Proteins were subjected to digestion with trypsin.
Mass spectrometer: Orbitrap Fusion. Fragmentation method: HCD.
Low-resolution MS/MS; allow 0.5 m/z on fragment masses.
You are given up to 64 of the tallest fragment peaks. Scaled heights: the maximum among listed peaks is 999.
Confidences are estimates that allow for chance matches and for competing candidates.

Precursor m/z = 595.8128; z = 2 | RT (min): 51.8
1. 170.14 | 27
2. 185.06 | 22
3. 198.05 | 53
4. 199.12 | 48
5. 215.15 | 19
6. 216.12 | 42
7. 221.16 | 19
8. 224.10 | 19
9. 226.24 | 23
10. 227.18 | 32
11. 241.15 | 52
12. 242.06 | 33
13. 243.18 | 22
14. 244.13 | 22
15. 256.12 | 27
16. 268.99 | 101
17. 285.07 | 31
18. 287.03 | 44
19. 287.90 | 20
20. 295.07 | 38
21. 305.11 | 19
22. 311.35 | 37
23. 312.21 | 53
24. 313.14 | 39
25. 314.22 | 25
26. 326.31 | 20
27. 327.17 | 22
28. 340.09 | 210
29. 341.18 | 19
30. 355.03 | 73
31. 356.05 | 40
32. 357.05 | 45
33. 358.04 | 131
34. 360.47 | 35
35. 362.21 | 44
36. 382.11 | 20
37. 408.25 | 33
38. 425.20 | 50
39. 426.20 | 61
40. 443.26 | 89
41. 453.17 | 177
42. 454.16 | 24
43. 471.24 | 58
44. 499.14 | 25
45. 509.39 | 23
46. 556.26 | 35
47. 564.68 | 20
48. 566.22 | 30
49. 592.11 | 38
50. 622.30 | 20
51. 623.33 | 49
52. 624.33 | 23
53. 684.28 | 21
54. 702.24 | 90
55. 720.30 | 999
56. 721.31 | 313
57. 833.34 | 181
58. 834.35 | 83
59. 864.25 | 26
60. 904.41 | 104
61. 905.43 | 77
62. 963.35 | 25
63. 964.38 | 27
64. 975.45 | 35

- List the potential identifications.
  GGTAALPGGFGTGK
Confidence in the match: 0.99

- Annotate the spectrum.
  720.30 = y8, 721.31 = y8 M+1, 340.09 = b5-H2O, 833.34 = y9, 453.17 = b6-H2O, 358.04 = b5, 904.41 = y10, 268.99 = b4-H2O, 702.24 = y8-H2O, 443.26 = a6, 834.35 = y9 M+1, 905.43 = y10 M+1, 471.24 = b6, 198.05 = b3-H2O, 623.33 = y7, 362.21 = y4, 216.12 = b3, 975.45 = y11, 566.22 = y6, 454.16 = b6-H2O M+1, 624.33 = y7 M+1, 509.39 = y5, 305.11 = y3

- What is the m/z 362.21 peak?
  The signal at m/z 362.21 corresponds to y4, namely the last 4 residues (GTGK), charge 1+.

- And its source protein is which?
  V-type ATP synthase alpha chain (atpA, D6GT63), residues 227 to 240.

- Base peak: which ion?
  Ion y8 is the peak at m/z 720.30: the last 8 residues (PGGFGTGK), charge 1+.